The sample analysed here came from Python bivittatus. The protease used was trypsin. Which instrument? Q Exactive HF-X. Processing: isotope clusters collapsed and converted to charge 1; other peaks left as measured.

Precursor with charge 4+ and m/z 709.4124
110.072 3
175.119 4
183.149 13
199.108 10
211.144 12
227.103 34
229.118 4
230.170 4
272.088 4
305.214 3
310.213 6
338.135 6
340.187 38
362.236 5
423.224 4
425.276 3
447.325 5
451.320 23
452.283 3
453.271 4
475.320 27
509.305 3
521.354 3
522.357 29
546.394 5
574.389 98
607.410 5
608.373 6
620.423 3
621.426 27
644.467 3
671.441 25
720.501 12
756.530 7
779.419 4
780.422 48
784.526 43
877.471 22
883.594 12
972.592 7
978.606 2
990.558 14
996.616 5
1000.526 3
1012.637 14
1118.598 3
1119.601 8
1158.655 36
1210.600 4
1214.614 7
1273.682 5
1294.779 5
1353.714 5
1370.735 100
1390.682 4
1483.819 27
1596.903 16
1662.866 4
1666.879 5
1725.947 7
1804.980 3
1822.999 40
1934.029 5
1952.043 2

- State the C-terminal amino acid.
  Arginine (R)

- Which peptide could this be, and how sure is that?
    [TMTpro]-GIVPIVEPEILPDGEHDLK[TMTpro]R (high)

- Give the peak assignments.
  175.119,y1
720.501,y3
972.592,y5
1158.655,y7
1273.682,y8
1370.735,y9
1483.819,y10
1596.903,y11
1725.947,y12
1822.999,y13
1952.043,y14
362.236,b1
475.320,b2
574.389,b3
671.441,b4
784.526,b5
883.594,b6
1012.637,b7
1353.714,y9-NH3
1804.980,y13-H2O
1934.029,y14-H2O
447.325,a2
546.394,a3
756.530,a5
183.149,int PI-CO
199.108,int EP-CO
211.144,int PI
227.103,int EP
229.118,int VE
310.213,int IVP
340.187,int PEI
453.271,int PEIL
110.072,imm(H)
305.214,tag ion

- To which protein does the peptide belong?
  Fructose-bisphosphate aldolase (ALDOC, A0A9F2RCU9), residues 191 to 210.